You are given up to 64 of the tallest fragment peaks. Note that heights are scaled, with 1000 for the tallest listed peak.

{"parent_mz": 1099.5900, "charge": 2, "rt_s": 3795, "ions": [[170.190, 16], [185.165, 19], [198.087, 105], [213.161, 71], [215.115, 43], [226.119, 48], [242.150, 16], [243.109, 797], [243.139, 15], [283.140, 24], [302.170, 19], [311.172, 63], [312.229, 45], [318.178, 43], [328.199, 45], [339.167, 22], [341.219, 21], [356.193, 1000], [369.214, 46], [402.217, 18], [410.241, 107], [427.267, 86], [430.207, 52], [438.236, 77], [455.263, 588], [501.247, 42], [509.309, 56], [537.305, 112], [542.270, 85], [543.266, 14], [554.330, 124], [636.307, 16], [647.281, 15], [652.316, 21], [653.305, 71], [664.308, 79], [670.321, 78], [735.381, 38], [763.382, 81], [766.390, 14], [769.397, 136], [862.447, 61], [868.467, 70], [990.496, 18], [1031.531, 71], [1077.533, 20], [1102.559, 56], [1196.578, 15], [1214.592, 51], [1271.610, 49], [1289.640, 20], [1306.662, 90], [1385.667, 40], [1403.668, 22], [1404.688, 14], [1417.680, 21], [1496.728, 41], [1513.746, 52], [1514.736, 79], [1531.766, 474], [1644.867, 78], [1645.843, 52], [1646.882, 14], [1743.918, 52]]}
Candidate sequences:
1. (+57.02)-GQLVVIPQGFAYVVQSHGNK (0.70)
Neutral mass: 2197.165 Da
Annotation: 356.193 [b3], 243.109 [b2], 455.263 [b4], 1531.766 [y14], 769.397 [y7], 554.330 [b5], 537.305 [b5-NH3], 1306.662 [y12], 427.267 [a4], 542.270 [y5], 664.308 [int. PQGFAY], 1514.736 [y14-NH3], 1644.867 [y15], 670.321 [y6], 438.236 [b4-NH3], 653.305 [y6-NH3], 213.161 [int. LV], 1031.531 [y9], 868.467 [y8], 1102.559 [y10], 430.207 [int. PQGF], 1513.746 [y14-H2O], 226.119 [int. PQ], 312.229 [int. LVV], 328.199 [a3], 215.115 [a2], 318.178 [y3], 501.247 [int. PQGFA], 283.140 [int. PQG], 339.167 [b3-NH3], 341.219 [int. QLV], 652.316 [y6-H2O], 1417.680 [y13-NH3], 1289.640 [y12-NH3], 185.165 [int. LV-CO], 242.150 [int. QL], 766.390 [y14(2+)], 543.266 [y10-NH3(2+)]

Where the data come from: The sample was taken from Arabidopsis thaliana. Digested with trypsin. Fragmentation: HCD; instrument: Q Exactive HF.